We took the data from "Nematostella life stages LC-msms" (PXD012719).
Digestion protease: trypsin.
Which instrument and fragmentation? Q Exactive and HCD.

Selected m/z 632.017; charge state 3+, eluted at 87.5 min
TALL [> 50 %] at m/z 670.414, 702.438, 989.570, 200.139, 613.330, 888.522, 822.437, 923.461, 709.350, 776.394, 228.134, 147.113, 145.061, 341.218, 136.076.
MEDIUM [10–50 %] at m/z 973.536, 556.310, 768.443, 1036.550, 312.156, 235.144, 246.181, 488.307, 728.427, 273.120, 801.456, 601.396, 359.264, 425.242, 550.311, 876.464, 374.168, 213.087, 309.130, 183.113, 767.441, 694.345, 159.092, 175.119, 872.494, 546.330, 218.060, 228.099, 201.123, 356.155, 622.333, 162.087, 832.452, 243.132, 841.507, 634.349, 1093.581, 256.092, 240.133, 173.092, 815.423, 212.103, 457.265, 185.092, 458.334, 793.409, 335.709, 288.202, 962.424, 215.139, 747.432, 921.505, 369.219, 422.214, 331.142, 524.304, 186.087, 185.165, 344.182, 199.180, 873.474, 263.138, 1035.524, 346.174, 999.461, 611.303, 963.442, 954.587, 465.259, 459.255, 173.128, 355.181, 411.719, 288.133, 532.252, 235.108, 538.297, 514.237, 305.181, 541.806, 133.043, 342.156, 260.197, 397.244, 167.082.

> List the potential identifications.
* KPPEEQIVTAMPDVIVK	0.99

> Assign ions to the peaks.
147.11 (y1) | 246.18 (y2) | 312.16 (internal-PDV) | 335.71 (y6++) | 341.22 (internal-QIV) | 346.17 (b6-H2O++) | 355.18 (b6++) | 359.26 (y3) | 411.72 (b7++) | 425.24 (internal-PDVI) | 458.33 (y4) | 538.30 (b10-H2O++) | 670.41 (y6) | 694.35 (internal-PPEEQI) | 709.35 (b6) | 801.46 (y7) | 822.44 (b7) | 872.49 (y8) | 921.51 (b8) | 973.54 (y9) | 1093.58 (b10)